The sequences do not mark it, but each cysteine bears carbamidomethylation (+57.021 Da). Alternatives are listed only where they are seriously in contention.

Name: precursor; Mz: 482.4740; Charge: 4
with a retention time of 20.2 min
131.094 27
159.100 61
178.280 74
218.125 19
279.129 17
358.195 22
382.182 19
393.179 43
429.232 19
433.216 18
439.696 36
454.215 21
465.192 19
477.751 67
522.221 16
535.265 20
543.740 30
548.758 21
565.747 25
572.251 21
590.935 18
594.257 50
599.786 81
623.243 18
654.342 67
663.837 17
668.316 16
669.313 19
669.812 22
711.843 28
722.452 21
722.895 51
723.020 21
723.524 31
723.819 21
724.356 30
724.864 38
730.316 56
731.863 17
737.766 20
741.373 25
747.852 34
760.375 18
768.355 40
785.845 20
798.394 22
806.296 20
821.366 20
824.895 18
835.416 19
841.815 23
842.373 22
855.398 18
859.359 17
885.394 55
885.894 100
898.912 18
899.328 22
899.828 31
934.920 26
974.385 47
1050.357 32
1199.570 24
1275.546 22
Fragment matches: 885.89 = c16^2 M+1 | 599.79 = z11^2 | 477.75 = z9^2 | 654.34 = z6 | 159.10 = z1 | 730.32 = c6 | 885.39 = c16^2 | 594.26 = c10^2 | 974.39 = c8 | 393.18 = c3 | 768.36 = z14^2 | 741.37 = z7 | 565.75 = c9^2 | 1199.57 = z11+H | 358.20 = z3 | 798.39 = z8 | 821.37 = c15^2 | 535.27 = z10^2 | 785.85 = c14^2 | 429.23 = z4 | 859.36 = c7 | 522.22 = c4 | 668.32 = z12^2
Best match: EVM(ox)EAHEDRGSQPAAQR
Posterior probability: 99%
Competing matches: none
Molecular formula: C76H123N27O30S | Theoretical neutral mass: 1925.8650 Da | Cleavages seen: 13 of 16 | Taxon: Mus musculus | Measured neutral mass: 1925.867 Da

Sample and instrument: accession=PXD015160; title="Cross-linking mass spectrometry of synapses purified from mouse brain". The sample was sourced from Mus musculus. Cross-linking mass spectrometry of mouse hippocampal synaptosomes cross-linked with DSSO to map synaptic protein complexes. Three biologically independent replicates were analysed, each fractionated by strong cation exchange. Recorded for this sample: material: hippocampal synaptosomes; treatment: DSSO cross-linking. Enzyme used for proteolysis: trypsin. Precursors were fragmented using ETD; instrument: LTQ Orbitrap.